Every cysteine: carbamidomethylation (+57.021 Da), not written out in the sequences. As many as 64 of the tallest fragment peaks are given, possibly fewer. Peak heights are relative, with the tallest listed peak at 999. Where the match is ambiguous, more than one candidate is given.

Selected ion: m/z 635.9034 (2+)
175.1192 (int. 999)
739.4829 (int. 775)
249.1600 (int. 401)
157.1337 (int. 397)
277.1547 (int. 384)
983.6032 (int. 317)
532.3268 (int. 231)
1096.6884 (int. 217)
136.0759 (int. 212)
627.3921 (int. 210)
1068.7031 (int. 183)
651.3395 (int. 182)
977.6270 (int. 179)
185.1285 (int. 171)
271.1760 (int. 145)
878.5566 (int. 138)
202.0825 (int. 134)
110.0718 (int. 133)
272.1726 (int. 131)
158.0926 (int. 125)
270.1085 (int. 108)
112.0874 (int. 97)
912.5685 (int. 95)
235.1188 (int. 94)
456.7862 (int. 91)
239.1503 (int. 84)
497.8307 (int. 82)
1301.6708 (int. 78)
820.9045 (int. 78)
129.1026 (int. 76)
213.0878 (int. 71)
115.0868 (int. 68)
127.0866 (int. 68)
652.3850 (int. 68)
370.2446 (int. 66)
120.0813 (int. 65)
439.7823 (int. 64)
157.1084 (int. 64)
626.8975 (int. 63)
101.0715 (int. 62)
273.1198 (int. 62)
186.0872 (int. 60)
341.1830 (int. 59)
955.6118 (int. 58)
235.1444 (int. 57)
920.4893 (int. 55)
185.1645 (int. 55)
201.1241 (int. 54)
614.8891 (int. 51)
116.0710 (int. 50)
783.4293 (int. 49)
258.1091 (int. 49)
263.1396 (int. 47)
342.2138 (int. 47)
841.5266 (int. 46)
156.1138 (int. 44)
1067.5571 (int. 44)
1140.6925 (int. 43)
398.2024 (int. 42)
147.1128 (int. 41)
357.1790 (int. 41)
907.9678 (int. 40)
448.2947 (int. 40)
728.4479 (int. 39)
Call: LYVRPVLAAIR
Certainty: confident
Formula: C60H103N17O13 | Calculated mass: 1269.7921 Da | Matched intensity: 70% | Bonds covered: 8 of 10 | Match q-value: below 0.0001 | Source protein: Phosphoribosylformylglycinamidine cyclo-ligase (purM, A1B8Z8) | Residues: 230-240 | Observed mass: 1269.792 Da | Residues the ladder does not order: L1-Y2, P5-V6
Matched peaks:
175.1192: y1
739.4829: y7
370.2446: y7 2+
448.2947: y8 2+
497.8307: y9 2+
277.1547: b2
532.3268: b4
728.4479: b6
841.5266: b7
912.5685: b8
456.7862: b8 2+
983.6032: b9
1096.6884: b10
157.1084: y1-H2O
158.0926: y1-NH3
271.1760: y2-NH3
342.2138: y3-NH3
878.5566: y8-NH3
439.7823: y8-NH3 2+
977.6270: y9-NH3
1140.6925: y10-NH3
249.1600: a2
955.6118: a9
626.8975: precursor-H2O 2+
627.3921: precursor-NH3 2+
157.1337: int LA-CO
185.1285: int LA
235.1444: int YV-CO
263.1396: int YV
112.0874: Imm-R-NH3
136.0759: Imm-Y

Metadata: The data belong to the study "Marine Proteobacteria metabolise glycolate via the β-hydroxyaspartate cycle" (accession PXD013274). Taxonomy: Paracoccus denitrificans PD1222. Experimental condition: strain: PD1222; material: cells; time: mid-exponential phase; extract: SDS lysate, tryptic peptides (SP3). Proteolysis was carried out with trypsin. The instrument was Q Exactive.